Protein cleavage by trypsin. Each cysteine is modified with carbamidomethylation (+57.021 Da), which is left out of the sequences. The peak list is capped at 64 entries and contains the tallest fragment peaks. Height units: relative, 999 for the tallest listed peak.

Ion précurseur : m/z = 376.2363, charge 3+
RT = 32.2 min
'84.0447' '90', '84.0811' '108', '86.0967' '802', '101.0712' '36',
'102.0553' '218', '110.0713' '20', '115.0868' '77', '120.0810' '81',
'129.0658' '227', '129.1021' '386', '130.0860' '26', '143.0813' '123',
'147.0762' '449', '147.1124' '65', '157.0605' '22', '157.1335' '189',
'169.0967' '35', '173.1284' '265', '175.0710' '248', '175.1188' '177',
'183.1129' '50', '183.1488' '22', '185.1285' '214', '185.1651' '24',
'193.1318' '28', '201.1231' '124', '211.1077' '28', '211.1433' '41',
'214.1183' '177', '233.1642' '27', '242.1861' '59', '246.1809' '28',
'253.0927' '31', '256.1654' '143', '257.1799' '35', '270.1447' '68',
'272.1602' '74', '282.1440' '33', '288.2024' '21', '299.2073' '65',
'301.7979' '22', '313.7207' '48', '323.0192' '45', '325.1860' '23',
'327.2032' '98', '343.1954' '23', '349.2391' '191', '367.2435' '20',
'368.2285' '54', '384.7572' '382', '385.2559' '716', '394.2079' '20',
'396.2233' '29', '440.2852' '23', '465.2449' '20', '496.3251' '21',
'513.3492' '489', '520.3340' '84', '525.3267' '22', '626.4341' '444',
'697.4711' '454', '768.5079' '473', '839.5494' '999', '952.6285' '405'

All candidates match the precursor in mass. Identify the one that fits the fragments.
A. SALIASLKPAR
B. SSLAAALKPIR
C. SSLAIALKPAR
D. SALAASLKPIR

B, sequence SSLAAALKPIR. b and y ions matched to peaks: 3 for A, 16 for B, 7 for C and 11 for D.

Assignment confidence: 99%
What each peak is:
imm K-17	84.0811
imm L/I	86.0967
internal-AA-28	115.0868
internal-AA	143.0813
a2	147.0762
b2-18	157.0605
internal-LA-28	157.1335
internal-SL-28	173.1284
b2	175.0710
y1	175.1188
internal-SL-18	183.1129
internal-PI-28	183.1488
internal-LA	185.1285
y3^2	193.1318
internal-SL	201.1231
internal-PI	211.1433
internal-AAA	214.1183
internal-LK	242.1861
internal-LAA	256.1654
y4^2	257.1799
b3-18	270.1447
internal-SLA	272.1602
y2	288.2024
y5^2	313.7207
internal-LAAA	327.2032
internal-SLAA	343.1954
y6^2	349.2391
y3-18	367.2435
y3-17	368.2285
y7^2	384.7572
y3	385.2559
y4-17	496.3251
y4	513.3492
y10^2	520.3340
y5	626.4341
y6	697.4711
y7	768.5079
y8	839.5494
y9	952.6285